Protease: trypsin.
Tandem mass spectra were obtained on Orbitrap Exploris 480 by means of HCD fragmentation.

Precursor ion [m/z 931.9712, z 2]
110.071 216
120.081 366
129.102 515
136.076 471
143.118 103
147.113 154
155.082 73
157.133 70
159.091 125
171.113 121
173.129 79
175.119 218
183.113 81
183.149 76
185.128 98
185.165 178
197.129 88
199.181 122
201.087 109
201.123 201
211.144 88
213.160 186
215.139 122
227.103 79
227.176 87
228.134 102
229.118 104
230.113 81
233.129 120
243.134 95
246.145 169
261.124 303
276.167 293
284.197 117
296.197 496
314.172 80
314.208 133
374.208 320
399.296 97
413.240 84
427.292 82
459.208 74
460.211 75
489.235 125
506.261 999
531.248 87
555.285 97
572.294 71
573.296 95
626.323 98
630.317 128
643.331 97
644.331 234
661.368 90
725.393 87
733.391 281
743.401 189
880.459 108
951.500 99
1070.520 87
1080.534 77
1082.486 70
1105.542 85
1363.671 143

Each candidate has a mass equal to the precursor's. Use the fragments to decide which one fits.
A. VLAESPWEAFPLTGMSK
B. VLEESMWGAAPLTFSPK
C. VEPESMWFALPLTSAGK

Answer: A
b and y ions matched in the spectrum: 9 for A, 2 for B and 2 for C.

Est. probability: 99%
Peak labels:
immonium F	120.081
y1-H2O	129.102
y1	147.113
immonium W	159.091
a2	185.165
b2	213.160
b3	284.197
b4	413.240
y7	733.391
y8	880.459
y9	951.500
y10	1080.534
y12	1363.671